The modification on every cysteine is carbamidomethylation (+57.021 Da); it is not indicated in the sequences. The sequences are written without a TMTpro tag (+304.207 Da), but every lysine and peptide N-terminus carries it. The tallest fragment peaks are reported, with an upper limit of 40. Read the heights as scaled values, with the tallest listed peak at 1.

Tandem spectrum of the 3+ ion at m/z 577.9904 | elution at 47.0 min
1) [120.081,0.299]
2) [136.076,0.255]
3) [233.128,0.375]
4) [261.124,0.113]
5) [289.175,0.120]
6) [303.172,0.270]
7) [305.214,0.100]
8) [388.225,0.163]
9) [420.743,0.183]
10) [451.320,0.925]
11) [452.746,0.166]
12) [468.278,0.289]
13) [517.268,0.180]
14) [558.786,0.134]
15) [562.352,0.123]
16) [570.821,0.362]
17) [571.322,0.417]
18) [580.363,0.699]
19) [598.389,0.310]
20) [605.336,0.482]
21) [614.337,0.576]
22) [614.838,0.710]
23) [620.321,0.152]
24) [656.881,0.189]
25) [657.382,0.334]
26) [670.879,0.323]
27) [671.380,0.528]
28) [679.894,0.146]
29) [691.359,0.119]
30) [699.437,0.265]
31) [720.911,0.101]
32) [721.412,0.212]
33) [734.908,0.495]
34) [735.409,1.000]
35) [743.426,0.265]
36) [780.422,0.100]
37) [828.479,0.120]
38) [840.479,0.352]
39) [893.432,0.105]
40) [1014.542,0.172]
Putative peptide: YHLGEETFK, probability 0.99
Modified residues: only the fixed ones
Molecular formula: C68[13C]14H124N14[15N]4O22
Mass error: +0.3 ppm
Residues whose order the peaks leave open: none
Marked peaks:
451.320,y(1)
598.389,y(2)
699.437,y(3)
828.479,y(4)
1014.542,y(6)
468.278,b(1)
605.336,b(2)
303.172,b(2)++
388.225,b(4)++
452.746,b(5)++
517.268,b(6)++
558.786,b(7)-H2O++
120.081,imm. F
136.076,imm. Y
305.214,intact tag

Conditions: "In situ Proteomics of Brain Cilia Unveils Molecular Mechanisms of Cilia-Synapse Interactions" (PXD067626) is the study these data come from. Material from Mus musculus was analysed. Protease: trypsin. Fragmentation by HCD.